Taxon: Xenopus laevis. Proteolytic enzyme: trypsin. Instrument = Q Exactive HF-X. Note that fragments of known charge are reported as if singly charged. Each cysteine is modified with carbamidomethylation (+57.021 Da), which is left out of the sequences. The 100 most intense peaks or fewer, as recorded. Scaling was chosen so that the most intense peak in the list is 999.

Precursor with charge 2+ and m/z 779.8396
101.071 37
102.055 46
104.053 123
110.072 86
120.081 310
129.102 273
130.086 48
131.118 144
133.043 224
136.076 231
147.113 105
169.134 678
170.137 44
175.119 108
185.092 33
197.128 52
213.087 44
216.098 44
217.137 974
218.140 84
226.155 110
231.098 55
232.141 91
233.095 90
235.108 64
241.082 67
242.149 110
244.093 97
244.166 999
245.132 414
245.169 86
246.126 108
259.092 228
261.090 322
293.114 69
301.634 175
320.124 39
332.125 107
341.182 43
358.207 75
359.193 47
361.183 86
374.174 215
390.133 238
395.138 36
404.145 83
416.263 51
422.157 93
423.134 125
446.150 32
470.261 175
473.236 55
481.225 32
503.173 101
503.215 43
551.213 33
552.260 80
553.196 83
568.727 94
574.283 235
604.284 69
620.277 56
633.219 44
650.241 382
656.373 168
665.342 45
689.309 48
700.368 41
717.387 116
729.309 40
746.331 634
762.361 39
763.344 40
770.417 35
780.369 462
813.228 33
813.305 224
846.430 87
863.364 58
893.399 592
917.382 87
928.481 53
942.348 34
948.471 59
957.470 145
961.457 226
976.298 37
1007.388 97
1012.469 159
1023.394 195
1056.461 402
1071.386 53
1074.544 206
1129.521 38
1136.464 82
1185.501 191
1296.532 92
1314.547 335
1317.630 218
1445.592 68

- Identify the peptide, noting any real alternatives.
  * IMEEYFGDTNDPK [99%]

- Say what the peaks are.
  244.166,y2+
217.137,a2+
746.331,y7+
893.399,y8+
245.132,b2+
1056.461,y9+
1314.547,y11+
261.090,int. ME
120.081,F immonium
129.102,y1-H2O+
390.133,int. MEE
574.283,y5+
136.076,Y immonium
259.092,int. EE
374.174,b3+
1185.501,y10+
104.053,M immonium
226.155,y2-H2O+
147.113,y1+
422.157,int. EEY
1296.532,y11-H2O+
233.095,int. ME-CO
245.169,y2+ M+1
218.140,a2+ M+1
404.145,int. EEY-H2O
553.196,int. MEEY
293.114,int. EY
1445.592,y12+
241.082,int. EE-H2O
473.236,y4+
231.098,int. EE-CO
130.086,y1-NH3+
689.309,y6+
359.193,y3+
102.055,E immonium
216.098,int. TN
213.087,int. DP
503.215,b4+
341.182,y3-H2O+
729.309,y7-NH3+
320.124,int. FGD
185.092,int. DP-CO
446.150,int. DTND